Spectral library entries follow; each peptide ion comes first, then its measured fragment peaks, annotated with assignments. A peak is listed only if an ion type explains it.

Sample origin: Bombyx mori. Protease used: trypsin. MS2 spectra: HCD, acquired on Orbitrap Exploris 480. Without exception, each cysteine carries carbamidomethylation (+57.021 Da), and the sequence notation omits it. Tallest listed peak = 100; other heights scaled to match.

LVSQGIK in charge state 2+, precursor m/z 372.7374
84.045	3 imm(Q-NH3);
84.081	5 imm(K-NH3);
86.097	100 imm(L/I);
101.072	2 imm(Q);
129.103	7 y1-H2O;
130.087	3 y1-NH3;
147.113	7 y1;
185.166	16 a2;
213.160	2 b2;
258.147	1 y5-NH3^2;
260.199	1 y2;
273.121	6 int. SQG;
317.220	3 y3;
386.206	2 int. SQGI;
485.276	4 b5;
532.310	18 y5;
631.381	6 y6
Assignment confidence: high

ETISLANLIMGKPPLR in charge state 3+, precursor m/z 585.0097
173.130	28 int. IS-CO;
175.120	23 y1;
183.113	8 int. IS-H2O;
183.149	3 int. PL-CO;
185.129	5 int. LA;
186.089	21 int. AN;
186.125	8 int. GK;
187.145	12 int. TI-CO;
199.181	7 int. LI-CO;
200.140	8 int. NL-CO;
201.125	27 int. IS;
203.104	22 a2;
211.144	3 int. PL;
213.088	32 b2-H2O;
215.139	3 int. TI;
227.176	3 int. LI;
228.135	9 int. NL;
231.099	19 b2;
254.151	4 int. SLA-H2O;
272.163	6 int. SLA;
299.174	41 int. LAN;
317.166	5 int. MGK;
326.173	10 b3-H2O;
341.220	7 int. NLI;
386.204	8 int. SLAN;
412.257	13 int. LANL;
413.203	16 b4-H2O;
431.213	3 b4;
456.277	5 y8^2;
465.283	8 y4-NH3;
482.316	76 y4;
512.818	3 y9^2;
526.283	3 b5-H2O;
569.841	5 y10^2;
605.363	16 y11^2;
610.405	8 y5;
650.395	3 y6-NH3;
661.906	3 y12^2;
667.430	58 y6;
798.471	100 y7;
911.556	53 y8;
1024.637	11 y9;
1138.679	10 y10;
1209.724	9 y11
Assignment confidence: very high

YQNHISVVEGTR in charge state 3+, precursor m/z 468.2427
158.094	13 y1-NH3;
159.114	7 int. SV-CO;
169.099	4 int. SV-H2O;
173.130	5 int. IS-CO;
175.120	35 y1;
183.114	6 int. IS-H2O;
187.109	5 int. SV;
201.125	100 int. IS;
223.157	5 int. HI-CO;
224.117	8 int. NH-CO;
229.120	19 int. VE;
251.152	4 int. HI;
252.111	22 int. NH;
259.141	4 y2-NH3;
292.132	10 b2;
316.164	6 y3-NH3;
333.190	61 y3;
338.186	5 int. HIS;
365.196	9 int. NHI;
372.179	7 b6^2;
380.167	6 int. QNH;
444.227	12 y4-H2O;
445.208	7 y4-NH3;
452.229	4 int. NHIS;
462.234	83 y4;
515.240	14 a4;
543.233	21 b4;
561.303	79 y5;
611.319	5 y11-H2O^2;
628.322	4 a5;
656.322	11 b5;
660.372	20 y6;
725.342	17 b6-H2O;
743.352	18 b6;
747.404	64 y7;
824.405	17 b7-H2O;
842.422	8 b7;
860.490	19 y8
Assignment confidence: very high

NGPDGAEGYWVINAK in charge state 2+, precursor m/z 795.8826
159.093	56 imm(W);
172.073	14 b2;
200.141	13 y2-H2O;
201.124	17 y2-NH3;
218.152	44 y2;
244.096	23 int. DGA;
252.100	27 b3-NH3;
269.126	21 b3;
270.111	53 int. GPD;
315.169	26 y3-NH3;
332.195	99 y3;
341.146	20 int. PDGA;
367.129	16 b4-NH3;
423.166	13 b5-H2O;
424.148	22 b5-NH3;
445.281	100 y4;
495.190	12 b6-NH3;
506.244	20 int. GYWV;
544.350	48 y5;
710.360	21 y13^2;
730.432	48 y6;
893.496	20 y7;
950.515	91 y8;
1061.541	12 y9-H2O;
1079.559	65 y9;
1150.598	23 y10;
1207.615	35 y11;
1322.640	25 y12
Assignment confidence: very high

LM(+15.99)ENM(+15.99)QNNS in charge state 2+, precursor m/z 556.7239
197.130	43 b2-CH4SO;
202.084	40 y2-H2O;
203.068	78 y2-NH3;
220.094	41 y2;
261.129	100 b2;
317.111	31 y3-NH3;
373.119	38 int. M(+15.99)EN-H2O;
391.129	35 int. M(+15.99)EN;
445.173	11 y4-NH3;
486.204	9 b4-H2O;
504.216	62 b4;
519.192	10 int. ENM(+15.99)Q;
538.170	11 int. M(+15.99)ENM(+15.99);
587.255	31 b5-CH4SO;
633.241	16 b5-H2O;
634.221	13 b5-NH3;
651.251	52 b5;
715.312	16 b6-CH4SO;
762.281	10 b6-NH3;
779.313	21 b6
Assignment confidence: very high